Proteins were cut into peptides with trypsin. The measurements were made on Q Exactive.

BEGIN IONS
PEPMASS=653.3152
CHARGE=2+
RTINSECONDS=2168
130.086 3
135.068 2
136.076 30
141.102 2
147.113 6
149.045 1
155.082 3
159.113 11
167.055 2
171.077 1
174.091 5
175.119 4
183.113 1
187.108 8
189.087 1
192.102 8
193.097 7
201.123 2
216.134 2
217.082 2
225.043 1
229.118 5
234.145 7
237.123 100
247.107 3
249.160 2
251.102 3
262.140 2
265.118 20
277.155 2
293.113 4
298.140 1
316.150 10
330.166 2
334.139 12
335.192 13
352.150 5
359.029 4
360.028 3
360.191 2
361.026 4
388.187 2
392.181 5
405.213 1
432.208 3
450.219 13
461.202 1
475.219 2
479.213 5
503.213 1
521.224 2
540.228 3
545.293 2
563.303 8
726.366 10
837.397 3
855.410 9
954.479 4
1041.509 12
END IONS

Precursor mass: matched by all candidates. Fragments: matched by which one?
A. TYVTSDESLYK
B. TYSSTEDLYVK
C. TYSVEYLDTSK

Chosen: C (TYSVEYLDTSK).

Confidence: 99%
Ion assignments:
237.123 → a2
136.076 → imm(Y)
265.118 → b2
335.192 → y3
450.219 → y4
334.139 → b3-18
1041.509 → y9
159.113 → internal SV-28
726.366 → y6
316.150 → internal SVE
855.410 → y7
563.303 → y5
187.108 → internal SV
234.145 → y2
147.113 → y1
392.181 → internal VEY
229.118 → internal VE
479.213 → internal YSVE
352.150 → b3
293.113 → internal EY
954.479 → y8
130.086 → y1-17
432.208 → y4-18
251.102 → internal YS
247.107 → b2-18
837.397 → y7-18
277.155 → internal YL
217.082 → internal DT
249.160 → internal YL-28
521.224 → internal EYLD
216.134 → y2-18
330.166 → internal LDT
545.293 → y5-18
201.123 → internal VE-28
298.140 → internal SVE-18
171.077 → internal TS-18
189.087 → internal TS